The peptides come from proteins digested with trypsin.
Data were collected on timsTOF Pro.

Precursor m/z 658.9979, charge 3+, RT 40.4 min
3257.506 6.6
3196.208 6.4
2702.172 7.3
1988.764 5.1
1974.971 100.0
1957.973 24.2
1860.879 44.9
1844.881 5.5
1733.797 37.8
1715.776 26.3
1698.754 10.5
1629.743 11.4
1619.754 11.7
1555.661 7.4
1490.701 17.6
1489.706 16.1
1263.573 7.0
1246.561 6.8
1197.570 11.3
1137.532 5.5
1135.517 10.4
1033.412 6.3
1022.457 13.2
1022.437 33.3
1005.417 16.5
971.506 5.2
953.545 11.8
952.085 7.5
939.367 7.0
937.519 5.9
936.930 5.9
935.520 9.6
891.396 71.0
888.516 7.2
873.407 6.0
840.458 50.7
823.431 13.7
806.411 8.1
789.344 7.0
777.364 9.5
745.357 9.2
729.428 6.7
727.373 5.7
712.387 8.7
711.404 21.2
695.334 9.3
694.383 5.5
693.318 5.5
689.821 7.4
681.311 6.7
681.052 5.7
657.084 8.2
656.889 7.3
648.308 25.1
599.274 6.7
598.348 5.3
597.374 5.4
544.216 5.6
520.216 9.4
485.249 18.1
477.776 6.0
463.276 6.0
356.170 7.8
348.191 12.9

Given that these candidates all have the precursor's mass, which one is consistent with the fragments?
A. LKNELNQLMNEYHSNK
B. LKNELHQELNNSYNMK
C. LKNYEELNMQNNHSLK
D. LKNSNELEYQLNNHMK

A, peptide LKNELNQLMNEYHSNK. The number of matched b and y ions is 15 for A, 4 for B, 5 for C and 2 for D.

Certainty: very high
Peak labels: 348.191: y(3) | 485.249: y(4) | 648.308: y(5) | 777.364: y(6) | 891.396: y(7) | 1022.437: y(8) | 1135.517: y(9) | 1263.573: y(10) | 1490.701: y(12) | 1619.754: y(13) | 1733.797: y(14) | 598.348: b(5) | 712.387: b(6) | 840.458: b(7) | 953.545: b(8) | 1005.417: y(8)-NH3 | 1246.561: y(10)-NH3 | 1715.776: y(14)-H2O | 1844.881: y(15)-NH3 | 694.383: b(6)-H2O | 823.431: b(7)-NH3 | 935.520: b(8)-H2O | 1974.971: precursor | 544.216: internal NEYH